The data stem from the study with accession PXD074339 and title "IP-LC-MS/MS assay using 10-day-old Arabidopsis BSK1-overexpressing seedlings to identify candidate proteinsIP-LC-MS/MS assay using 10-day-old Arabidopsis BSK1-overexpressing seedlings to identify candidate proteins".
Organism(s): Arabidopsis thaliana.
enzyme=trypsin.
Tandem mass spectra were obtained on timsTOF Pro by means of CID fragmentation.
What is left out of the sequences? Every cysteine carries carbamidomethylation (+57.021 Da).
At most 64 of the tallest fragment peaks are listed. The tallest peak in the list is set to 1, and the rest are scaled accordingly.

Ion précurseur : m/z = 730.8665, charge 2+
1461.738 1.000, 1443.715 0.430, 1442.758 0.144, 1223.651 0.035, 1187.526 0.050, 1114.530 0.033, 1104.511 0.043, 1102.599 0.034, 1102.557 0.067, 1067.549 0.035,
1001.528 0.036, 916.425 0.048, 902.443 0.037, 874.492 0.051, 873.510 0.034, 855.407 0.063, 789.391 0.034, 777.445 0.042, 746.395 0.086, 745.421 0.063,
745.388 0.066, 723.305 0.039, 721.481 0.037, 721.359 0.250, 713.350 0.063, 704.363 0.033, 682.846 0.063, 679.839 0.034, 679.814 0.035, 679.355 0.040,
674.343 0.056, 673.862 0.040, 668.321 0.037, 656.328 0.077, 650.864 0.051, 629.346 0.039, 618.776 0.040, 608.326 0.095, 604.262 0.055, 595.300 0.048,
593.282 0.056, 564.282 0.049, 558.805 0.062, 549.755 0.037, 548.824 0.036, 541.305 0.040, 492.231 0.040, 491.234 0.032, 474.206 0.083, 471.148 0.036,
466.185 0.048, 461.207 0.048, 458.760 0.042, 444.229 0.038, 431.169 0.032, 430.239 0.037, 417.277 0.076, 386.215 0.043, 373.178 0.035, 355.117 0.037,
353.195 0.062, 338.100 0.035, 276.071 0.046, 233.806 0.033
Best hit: NMLDNKAEEGIAR - fairly high, 90%
Monoisotopic mass: 1459.7089 Da
Explained intensity: 8%
Bonds covered: 5 of 12
Measured neutral mass: 1459.718 Da
Residues whose order the peaks leave open: N1-M2, N5-K6, A7-E8, E9-R13
Assigned peaks: b(4) at 474.206, y(11)++ at 608.326, y(7) at 745.388, b(8) at 916.425, y(10) at 1102.557